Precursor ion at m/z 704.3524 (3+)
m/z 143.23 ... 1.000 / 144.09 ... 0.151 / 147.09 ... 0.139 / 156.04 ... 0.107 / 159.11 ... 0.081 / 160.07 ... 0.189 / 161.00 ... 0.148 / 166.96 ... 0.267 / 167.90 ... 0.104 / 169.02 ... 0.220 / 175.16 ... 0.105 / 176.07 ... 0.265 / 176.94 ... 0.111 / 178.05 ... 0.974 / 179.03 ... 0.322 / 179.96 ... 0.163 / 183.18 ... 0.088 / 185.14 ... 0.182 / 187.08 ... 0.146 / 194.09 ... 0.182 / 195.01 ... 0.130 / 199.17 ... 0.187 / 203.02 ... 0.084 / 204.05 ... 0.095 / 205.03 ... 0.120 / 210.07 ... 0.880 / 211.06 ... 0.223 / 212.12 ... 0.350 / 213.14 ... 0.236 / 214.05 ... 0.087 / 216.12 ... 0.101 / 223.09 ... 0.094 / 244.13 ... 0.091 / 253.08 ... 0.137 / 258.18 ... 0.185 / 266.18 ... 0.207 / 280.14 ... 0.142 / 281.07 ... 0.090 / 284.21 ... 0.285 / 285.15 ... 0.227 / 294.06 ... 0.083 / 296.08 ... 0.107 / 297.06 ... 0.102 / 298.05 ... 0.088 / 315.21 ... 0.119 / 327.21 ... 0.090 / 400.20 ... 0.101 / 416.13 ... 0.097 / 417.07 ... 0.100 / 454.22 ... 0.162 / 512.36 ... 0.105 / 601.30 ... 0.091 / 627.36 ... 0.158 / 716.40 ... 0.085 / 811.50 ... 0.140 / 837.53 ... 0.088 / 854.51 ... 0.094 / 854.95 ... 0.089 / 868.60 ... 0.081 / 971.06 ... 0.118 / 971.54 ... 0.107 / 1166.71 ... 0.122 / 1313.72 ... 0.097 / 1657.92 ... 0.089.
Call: (+57.02)-LSQEFHSLEDKLDLDHK
Match probability: 0.80
Marked peaks: a1 143.23, y1 147.09, b2 258.18, y2-H2O 266.18, y2 284.21, b6^2+ 400.20, y4 512.36, y5 627.36, y12-H2O^2+ 716.40, y14-H2O^2+ 854.51, y7 868.60, y16^2+ 971.06

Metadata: The protease here was trypsin. The fragmentation method was HCD. Fragment m/z values are accurate only to about 0.5.